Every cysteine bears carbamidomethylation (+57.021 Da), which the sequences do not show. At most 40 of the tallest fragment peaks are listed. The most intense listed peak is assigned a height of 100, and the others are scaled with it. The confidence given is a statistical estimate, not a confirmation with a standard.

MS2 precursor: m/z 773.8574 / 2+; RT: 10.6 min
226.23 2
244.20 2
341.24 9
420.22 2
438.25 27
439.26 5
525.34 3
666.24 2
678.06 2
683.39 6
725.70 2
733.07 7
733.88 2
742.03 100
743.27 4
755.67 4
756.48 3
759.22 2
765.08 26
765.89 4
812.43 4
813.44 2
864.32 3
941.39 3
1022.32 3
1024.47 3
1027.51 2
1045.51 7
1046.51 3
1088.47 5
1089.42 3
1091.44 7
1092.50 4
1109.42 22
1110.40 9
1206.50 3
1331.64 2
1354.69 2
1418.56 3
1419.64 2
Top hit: KSNEM(ox)EESASPPPK
Estimated probability: 0.99
Chemical formula: C63H103N17O26S
Theoretical neutral mass: 1545.6981 Da
Bonds covered: 9 of 13
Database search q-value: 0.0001
Stretches of unproven order: S2-E4, S8-A9, P13-K14
Fragment ions:
- 226.23: y2-H2O
- 244.20: y2
- 341.24: y3
- 420.22: y4-H2O
- 438.25: y4
- 439.26: y4 13C
- 525.34: y5
- 683.39: y7
- 765.08: precursor-H2O^2
- 812.43: y8
- 813.44: y8 13C
- 864.32: b7
- 941.39: y9
- 1022.32: b9
- 1088.47: y10
- 1089.42: y10 13C
- 1091.44: b10-H2O
- 1109.42: b10
- 1110.40: b10 13C
- 1206.50: b11
- 1418.56: y13
- 1419.64: y13 13C

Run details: Conditions of this sample: run type: standard; material: synthetic tryptic peptide pool. Fragmentation was carried out by CID, with Orbitrap Fusion ETD as the instrument. Fragments were measured at unit resolution, so match them within 0.5 m/z. Source: synthetic peptides.